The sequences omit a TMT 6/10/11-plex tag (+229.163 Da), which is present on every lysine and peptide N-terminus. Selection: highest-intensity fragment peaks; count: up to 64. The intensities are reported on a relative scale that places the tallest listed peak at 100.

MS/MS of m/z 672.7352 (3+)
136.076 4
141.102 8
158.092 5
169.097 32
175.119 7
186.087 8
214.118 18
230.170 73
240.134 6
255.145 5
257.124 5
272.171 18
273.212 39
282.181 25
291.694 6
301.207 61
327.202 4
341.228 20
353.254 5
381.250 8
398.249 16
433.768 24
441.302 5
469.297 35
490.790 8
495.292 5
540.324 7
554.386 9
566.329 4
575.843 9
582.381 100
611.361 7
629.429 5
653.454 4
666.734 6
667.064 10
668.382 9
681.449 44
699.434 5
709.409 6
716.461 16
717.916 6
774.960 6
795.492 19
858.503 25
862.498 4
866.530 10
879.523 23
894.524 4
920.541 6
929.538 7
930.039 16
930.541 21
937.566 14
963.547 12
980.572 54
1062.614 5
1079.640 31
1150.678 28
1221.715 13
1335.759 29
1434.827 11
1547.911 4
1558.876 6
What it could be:
1. TNHVIRRLELSVPPR - 90%
Chemical formula: C86[13C]4H155N28[15N]O23
Calculated mass: 2015.1955 Da
Share of listed intensity explained: 14%
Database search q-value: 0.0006
Observed mass: 2015.184 Da
Fragment matches:
y1-NH3+ 158.09
y1+ 175.12
cleaved tag 230.17
y2-NH3+ 255.15
y2+ 272.17
parent-H2O+++ 666.73
parent-NH3+++ 667.06
y6+ 668.38
y12-NH3++ 709.41
b11++ 774.96

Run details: Sampled organism(s): Equus caballus. Enzymatic digestion was performed using trypsin. The instrument was Q Exactive HF.